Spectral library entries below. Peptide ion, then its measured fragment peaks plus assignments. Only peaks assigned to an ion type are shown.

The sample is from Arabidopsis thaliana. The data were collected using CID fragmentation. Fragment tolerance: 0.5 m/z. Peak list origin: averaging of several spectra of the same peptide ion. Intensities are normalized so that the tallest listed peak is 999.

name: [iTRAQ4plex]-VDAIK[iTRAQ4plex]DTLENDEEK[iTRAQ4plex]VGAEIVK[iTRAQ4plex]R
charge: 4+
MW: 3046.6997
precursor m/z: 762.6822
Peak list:
[465.96, 691] b6²⁺, [637.52, 332] b9²⁺, [709.11, 461] y10²⁺, [751.81, 377] b11²⁺, [831.11, 214] y12²⁺, [859.60, 115] y6, [881.22, 164] b13²⁺, [887.93, 212] y13²⁺, [897.53, 999] y20³⁺, [916.62, 466] y7
[917.67, 234] y7 isotope, [935.79, 902] y21³⁺, [952.52, 247] y14²⁺, [1015.74, 125] y8, [1059.84, 520] y16²⁺
//
Probability: 99%

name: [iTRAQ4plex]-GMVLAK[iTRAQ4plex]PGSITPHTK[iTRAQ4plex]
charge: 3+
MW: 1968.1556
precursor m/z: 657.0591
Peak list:
[291.27, 219] y1, [313.77, 130] y4²⁺, [333.26, 173] b2, [392.32, 402] y2, [521.66, 113] b8²⁺, [541.44, 380] y9²⁺, [545.36, 448] b4, [556.54, 305] b9-H2O²⁺, [565.53, 486] b9²⁺, [609.39, 308] y4-NH3
[621.74, 448] b10²⁺, [672.57, 606] b11²⁺, [677.57, 356] y10²⁺, [713.14, 678] y11²⁺, [888.59, 499] b6, [1063.68, 170] y9-H2O, [1064.67, 99] y9-H2O isotope, [1081.58, 999] y9, [1343.87, 101] b11
//
Probability: 99%

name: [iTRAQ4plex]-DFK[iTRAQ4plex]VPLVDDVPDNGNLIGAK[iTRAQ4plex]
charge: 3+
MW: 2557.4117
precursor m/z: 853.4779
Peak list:
[291.32, 26] y1, [419.33, 132] y3, [532.31, 105] y4, [544.45, 67] b7²⁺, [571.93, 685] y10²⁺, [601.94, 116] b8²⁺, [621.40, 41] y11²⁺, [645.46, 67] y5, [659.49, 999] b9²⁺, [709.05, 959] b10²⁺
[757.63, 30] b11²⁺, [778.51, 110] b4, [779.56, 26] b4 isotope, [816.42, 66] y7, [930.65, 61] y8, [957.69, 64] b15²⁺, [1014.14, 142] b16²⁺, [1045.72, 28] y9, [1070.74, 180] b17²⁺, [1087.69, 30] b7
[1099.21, 33] b18²⁺, [1124.64, 38] y10-H2O, [1142.64, 584] y10, [1143.60, 333] y10 isotope, [1150.29, 29] y19²⁺, [1241.71, 43] y11, [1242.65, 30] y11 isotope, [1317.78, 31] b9, [1356.71, 33] y12, [1416.81, 320] b10
[1417.78, 162] b10 isotope
//
Probability: 99%

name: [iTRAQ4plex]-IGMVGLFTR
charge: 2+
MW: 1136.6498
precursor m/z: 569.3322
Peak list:
[418.33, 99] a3, [446.25, 236] b3, [447.37, 38] b3 isotope, [517.27, 62] a4, [536.30, 36] y4, [593.31, 415] y5, [594.32, 112] y5 isotope, [602.39, 83] b5, [603.33, 12] b5 isotope, [687.48, 27] a6
[692.41, 403] y6, [693.43, 110] y6 isotope, [715.43, 109] b6, [716.45, 31] b6 isotope, [823.47, 67] y7, [824.52, 25] y7 isotope, [863.50, 40] y8-NH3, [880.46, 999] y8, [881.44, 472] y8 isotope, [963.61, 27] b8
//
Probability: 99%

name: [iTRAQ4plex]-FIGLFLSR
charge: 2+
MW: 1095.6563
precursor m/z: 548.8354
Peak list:
[175.17, 20] y1, [245.26, 28] y2-NH3, [262.34, 39] y2, [264.35, 89] a1, [292.25, 218] b1, [358.34, 27] y3-NH3, [375.40, 76] y3, [405.40, 105] b2, [406.36, 19] b2 isotope, [462.33, 160] b3
[463.32, 34] b3 isotope, [522.32, 287] y4, [523.38, 75] y4 isotope, [540.05, 356] precursor-H2O²⁺, [575.42, 182] b4, [576.47, 30] b4 isotope, [635.45, 147] y5, [636.40, 57] y5 isotope, [675.51, 23] y6-NH3, [692.48, 838] y6
[693.50, 345] y6 isotope, [722.50, 208] b5, [723.45, 72] b5 isotope, [805.57, 999] y7, [806.52, 375] y7 isotope, [835.60, 92] b6, [836.64, 24] b6 isotope, [922.57, 17] b7
//
Probability: 99%